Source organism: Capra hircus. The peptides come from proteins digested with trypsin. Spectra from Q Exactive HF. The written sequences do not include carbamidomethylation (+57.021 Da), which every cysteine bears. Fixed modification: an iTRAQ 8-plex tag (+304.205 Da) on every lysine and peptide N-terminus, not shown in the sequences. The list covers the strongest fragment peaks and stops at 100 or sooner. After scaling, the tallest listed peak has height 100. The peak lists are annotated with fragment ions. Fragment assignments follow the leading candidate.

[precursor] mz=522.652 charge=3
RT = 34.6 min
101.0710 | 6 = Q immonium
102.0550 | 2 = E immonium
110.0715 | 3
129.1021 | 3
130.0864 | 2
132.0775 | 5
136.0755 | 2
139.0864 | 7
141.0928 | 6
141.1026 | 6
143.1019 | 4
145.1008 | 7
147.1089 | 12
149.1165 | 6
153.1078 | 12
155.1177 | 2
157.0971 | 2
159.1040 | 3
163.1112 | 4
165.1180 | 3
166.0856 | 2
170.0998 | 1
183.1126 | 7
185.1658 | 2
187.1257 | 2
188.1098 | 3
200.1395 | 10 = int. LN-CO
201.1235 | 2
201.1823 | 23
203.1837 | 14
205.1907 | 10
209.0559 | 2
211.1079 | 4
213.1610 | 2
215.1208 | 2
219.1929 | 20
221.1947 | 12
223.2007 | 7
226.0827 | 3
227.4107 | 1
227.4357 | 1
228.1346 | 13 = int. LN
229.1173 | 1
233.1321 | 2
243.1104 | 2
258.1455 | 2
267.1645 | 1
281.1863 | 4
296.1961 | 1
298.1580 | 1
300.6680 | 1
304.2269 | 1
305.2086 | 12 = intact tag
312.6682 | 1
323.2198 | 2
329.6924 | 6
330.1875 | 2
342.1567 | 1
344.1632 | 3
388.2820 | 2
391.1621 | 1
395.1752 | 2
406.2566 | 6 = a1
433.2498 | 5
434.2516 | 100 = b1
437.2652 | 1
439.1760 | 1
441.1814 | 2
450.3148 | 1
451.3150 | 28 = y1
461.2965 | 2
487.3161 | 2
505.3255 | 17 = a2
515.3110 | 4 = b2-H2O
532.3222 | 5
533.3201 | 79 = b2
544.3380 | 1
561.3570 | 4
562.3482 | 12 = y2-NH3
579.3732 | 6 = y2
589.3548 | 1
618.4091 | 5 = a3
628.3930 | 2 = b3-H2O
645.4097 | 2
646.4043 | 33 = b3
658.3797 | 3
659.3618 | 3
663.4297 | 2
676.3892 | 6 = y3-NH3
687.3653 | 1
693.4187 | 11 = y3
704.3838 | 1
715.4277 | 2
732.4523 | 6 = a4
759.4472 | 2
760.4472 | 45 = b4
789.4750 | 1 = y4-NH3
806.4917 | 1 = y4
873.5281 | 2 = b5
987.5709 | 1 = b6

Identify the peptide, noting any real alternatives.
#1 EVLNINQK [99%]

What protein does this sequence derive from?
Complement C2 (A0A8C2S5U1), residues 394 to 401 (other genes whose proteins hold it: 4).

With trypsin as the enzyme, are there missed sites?
Zero.

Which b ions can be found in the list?
b1, b2, b3, b4, b5 and b6.